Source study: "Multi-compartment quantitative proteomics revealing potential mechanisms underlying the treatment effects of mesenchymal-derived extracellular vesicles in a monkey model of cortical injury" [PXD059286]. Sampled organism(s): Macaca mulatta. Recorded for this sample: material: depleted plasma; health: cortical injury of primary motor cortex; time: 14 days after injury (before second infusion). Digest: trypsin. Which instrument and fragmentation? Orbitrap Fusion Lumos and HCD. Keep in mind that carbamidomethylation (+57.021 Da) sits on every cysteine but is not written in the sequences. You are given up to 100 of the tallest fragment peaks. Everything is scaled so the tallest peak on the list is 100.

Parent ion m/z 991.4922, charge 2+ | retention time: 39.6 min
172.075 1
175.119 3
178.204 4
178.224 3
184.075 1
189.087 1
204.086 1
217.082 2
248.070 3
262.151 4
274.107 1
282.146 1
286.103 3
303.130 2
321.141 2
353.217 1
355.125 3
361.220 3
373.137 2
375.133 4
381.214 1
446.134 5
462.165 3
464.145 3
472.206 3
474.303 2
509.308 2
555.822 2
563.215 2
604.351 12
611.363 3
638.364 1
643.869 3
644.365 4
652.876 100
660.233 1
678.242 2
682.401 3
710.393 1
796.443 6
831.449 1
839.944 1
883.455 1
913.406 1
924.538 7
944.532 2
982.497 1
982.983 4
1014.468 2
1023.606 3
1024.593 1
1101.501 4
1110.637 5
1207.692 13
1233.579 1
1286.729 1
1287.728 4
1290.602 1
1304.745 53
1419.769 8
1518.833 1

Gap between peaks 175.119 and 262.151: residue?
The spacing of 87.032 matches serine (S), whose residue mass is 87.032.

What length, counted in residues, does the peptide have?
18 residues in total.

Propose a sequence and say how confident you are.
DTSCVDPPSVKNAHIVSR
Match probability: 99%

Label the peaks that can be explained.
175.119 y1; 262.151 y2; 361.220 y3; 474.303 y4; 611.363 y5; 682.401 y6; 796.443 y7; 924.538 y8; 1023.606 y9; 1110.637 y10; 555.822 y10++; 1207.692 y11; 604.351 y11++; 1304.745 y12; 652.876 y12++; 1419.769 y13; 710.393 y13++; 1518.833 y14; 839.944 y15++; 883.455 y16++; 217.082 b2; 464.145 b4; 563.215 b5; 678.242 b6; 1286.729 y12-H2O; 1287.728 y12-NH3; 643.869 y12-H2O++; 644.365 y12-NH3++; 286.103 b3-H2O; 446.134 b4-H2O; 660.233 b6-H2O; 189.087 a2; 982.497 precursor-H2O++; 982.983 precursor-NH3++; 248.070 internal SC; 282.146 internal PPS; 375.133 internal CVD; 381.214 internal PPSV; 462.165 internal SCVD; 509.308 internal PPSVK

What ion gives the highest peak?
For m/z 652.876, the assignment is y12++: the last 12 residues (PPSVKNAHIVSR), charge 2+.

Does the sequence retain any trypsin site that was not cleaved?
The number of missed sites is 1: after K11.

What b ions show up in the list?
b2, b4, b5 and b6.